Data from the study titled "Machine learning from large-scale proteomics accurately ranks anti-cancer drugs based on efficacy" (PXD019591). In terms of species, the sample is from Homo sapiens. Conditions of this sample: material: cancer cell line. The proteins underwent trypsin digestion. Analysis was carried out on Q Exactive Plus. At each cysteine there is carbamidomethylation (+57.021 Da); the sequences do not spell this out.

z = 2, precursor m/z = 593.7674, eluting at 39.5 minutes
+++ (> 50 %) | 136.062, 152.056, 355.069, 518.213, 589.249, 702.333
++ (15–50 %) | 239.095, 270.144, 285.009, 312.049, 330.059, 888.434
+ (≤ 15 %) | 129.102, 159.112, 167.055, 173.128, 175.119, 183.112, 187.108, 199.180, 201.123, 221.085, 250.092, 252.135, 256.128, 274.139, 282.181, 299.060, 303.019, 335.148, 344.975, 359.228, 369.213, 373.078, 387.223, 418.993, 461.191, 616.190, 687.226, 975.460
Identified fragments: 175.119: y1 | 335.148: y2 | 616.190: y5 | 687.226: y6 | 201.123: b2 | 387.223: b4 | 461.191: y4-H3PO4 | 518.213: y5-H3PO4 | 589.249: y6-H3PO4 | 702.333: y7-H3PO4 | 888.434: y9-H3PO4 | 975.460: y10-H3PO4 | 183.112: b2-H2O | 270.144: b3-H2O | 369.213: b4-H2O | 173.128: a2 | 359.228: a4 | 159.112: SV-CO internal | 187.108: SV internal | 256.128: SSV-H2O internal | 274.139: SSV internal
Proposed sequence: ISSVLAGGS(ph)CR, firm
Modified residues: phosphorylation on S9
Intensity explained: 50%
Residues the ladder does not order: I1-S2, S3-V4, G7-S9